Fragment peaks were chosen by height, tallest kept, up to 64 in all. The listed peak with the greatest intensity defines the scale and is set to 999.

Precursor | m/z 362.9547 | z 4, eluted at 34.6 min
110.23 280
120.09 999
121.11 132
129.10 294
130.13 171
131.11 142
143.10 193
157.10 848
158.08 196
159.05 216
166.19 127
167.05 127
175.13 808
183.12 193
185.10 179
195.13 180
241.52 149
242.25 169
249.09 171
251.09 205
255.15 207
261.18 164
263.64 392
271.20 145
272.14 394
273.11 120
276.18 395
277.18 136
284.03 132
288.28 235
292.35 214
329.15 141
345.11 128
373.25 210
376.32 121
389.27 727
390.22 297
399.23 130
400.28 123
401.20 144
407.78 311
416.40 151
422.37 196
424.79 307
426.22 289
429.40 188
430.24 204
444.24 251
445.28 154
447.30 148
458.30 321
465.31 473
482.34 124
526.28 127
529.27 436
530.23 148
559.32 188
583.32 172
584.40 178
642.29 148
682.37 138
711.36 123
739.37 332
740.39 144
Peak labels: 175.13 = y1; 276.18 = y2; 389.27 = y3; 526.28 = y4; 263.64 = y4²⁺; 583.32 = y5; 584.40 = y10²⁺; 185.10 = b2; 424.79 = b8-H2O²⁺; 157.10 = a2 or y1-H2O; 110.23 = imm H
Leading candidate: ALPIRDAEGHITR (99%)
Modifications: none; Theoretical neutral mass: 1447.7896 Da; Matched intensity: 28%; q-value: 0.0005; Protein: histidine kinase (NS319_06750, A0A147I0U1); Protein positions: 279-291; Order taken from the database: A1-L2, I4-E8

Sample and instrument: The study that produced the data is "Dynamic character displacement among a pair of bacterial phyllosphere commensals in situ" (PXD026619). Species listed for the study: Rhizobium sp. Leaf68 and Sphingomonas sp. Leaf257. Proteolysis: trypsin. Data were collected with HCD fragmentation on Orbitrap Fusion. MS2 resolution: low (0.5 m/z tolerance).